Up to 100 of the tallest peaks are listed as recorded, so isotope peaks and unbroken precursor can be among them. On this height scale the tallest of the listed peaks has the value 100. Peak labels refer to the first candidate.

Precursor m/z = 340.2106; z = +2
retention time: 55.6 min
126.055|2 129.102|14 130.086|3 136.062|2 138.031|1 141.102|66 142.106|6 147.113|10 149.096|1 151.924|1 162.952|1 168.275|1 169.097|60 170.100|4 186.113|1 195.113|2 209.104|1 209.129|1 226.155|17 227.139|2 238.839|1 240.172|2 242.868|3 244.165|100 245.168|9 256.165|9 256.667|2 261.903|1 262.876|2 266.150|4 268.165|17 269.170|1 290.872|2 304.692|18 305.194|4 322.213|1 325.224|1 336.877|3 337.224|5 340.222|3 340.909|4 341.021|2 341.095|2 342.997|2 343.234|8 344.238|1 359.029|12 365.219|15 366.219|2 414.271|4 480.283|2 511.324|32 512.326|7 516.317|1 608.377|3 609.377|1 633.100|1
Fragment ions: y1-H2O (129.10), y1-NH3 (130.09), a2 (141.10), a2 M+1 (142.11), y1 (147.11), b2 (169.10), b2 M+1 (170.10), internal PP (195.11), y2-H2O (226.16), y2-NH3 (227.14), y2 (244.17), y2 M+1 (245.17), y5^2+ (256.17), y5^2+ M+1 (256.67), b3 (266.15), internal PAV (268.17), internal PAV M+1 (269.17), y6^2+ (304.69), y6^2+ M+1 (305.19), y3-H2O (325.22), y3 (343.23), y3 M+1 (344.24), internal PPAV (365.22), internal PPAV M+1 (366.22), y4 (414.27), y5 (511.32), y5 M+1 (512.33), y6 (608.38), y6 M+1 (609.38)
Candidate sequences:
1. APPAVPK (0.99)
Modified residues: none | Elemental formula: C32H54N8O8 | From protein: GPI anchored protein, putative (AFUA_4G09600, Q4WPK6) | Position in protein: 545-551 | Neutral mass: 678.407 Da | Order not fixed by the main ion series: none

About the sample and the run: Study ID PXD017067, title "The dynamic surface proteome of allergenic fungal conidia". Recorded for this sample: strain: CEA10; material: resting conidia. Enzymatic digestion was performed using trypsin. What were the spectra measured on? Q Exactive.